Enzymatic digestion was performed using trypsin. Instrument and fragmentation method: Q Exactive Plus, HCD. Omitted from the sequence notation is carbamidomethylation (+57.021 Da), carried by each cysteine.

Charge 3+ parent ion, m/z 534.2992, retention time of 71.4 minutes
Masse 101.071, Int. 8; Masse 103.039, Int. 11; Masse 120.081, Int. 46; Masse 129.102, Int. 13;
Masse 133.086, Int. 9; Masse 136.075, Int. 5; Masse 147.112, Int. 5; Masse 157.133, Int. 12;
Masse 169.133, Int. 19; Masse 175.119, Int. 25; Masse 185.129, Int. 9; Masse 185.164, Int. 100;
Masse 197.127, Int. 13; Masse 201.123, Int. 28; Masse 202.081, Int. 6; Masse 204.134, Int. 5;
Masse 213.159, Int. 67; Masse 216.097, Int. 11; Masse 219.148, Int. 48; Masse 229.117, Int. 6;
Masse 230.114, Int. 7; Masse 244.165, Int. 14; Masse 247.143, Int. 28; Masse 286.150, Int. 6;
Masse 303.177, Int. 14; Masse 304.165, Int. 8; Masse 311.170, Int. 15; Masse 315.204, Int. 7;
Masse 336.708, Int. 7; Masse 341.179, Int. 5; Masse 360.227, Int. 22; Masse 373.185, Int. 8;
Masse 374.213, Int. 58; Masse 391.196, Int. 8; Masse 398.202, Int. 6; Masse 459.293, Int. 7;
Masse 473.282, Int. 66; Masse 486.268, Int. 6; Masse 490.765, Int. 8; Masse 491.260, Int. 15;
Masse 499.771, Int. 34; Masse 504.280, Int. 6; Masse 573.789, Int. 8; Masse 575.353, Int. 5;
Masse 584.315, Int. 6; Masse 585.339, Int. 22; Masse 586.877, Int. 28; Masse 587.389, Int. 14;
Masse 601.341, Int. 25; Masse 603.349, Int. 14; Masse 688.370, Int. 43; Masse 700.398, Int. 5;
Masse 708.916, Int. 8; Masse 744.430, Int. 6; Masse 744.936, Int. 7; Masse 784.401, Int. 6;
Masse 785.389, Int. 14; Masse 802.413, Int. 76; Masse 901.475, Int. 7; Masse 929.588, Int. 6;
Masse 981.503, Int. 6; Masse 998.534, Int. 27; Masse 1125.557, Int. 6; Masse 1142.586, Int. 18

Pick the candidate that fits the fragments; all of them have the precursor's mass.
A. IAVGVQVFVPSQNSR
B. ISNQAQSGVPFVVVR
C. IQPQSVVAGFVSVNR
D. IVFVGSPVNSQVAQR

Which one? D, IVFVGSPVNSQVAQR. Count of matched b and y ions: 2 for A, 2 for B, 1 for C and 16 for D.

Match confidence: 99%
Identified fragments: 101.07 [Q immonium], 120.08 [F immonium], 169.13 [int(PV-CO)], 175.12 [y1], 185.16 [a2], 197.13 [int(PV)], 202.08 [int(NS)], 213.16 [b2], 216.10 [int(SQ)], 219.15 [int(VF-CO)], 247.14 [int(VF)], 286.15 [y2-NH3], 303.18 [y2], 304.17 [int(FVG)], 311.17 [int(PVN)], 341.18 [int(VGSP)], 360.23 [b3], 374.21 [y3], 391.20 [int(FVGS)], 398.20 [int(SPVN)], 459.29 [b4], 473.28 [y4], 490.77 [y9-H2O^2], 491.26 [y9-NH3^2], 499.77 [y9^2], 575.35 [a6], 584.32 [y5-NH3], 585.34 [b6-H2O], 601.34 [y5], 603.35 [b6], 688.37 [y6], 700.40 [b7], 784.40 [y7-H2O], 785.39 [y7-NH3], 802.41 [y7], 901.48 [y8], 981.50 [y9-NH3], 998.53 [y9], 1125.56 [y11-NH3], 1142.59 [y11]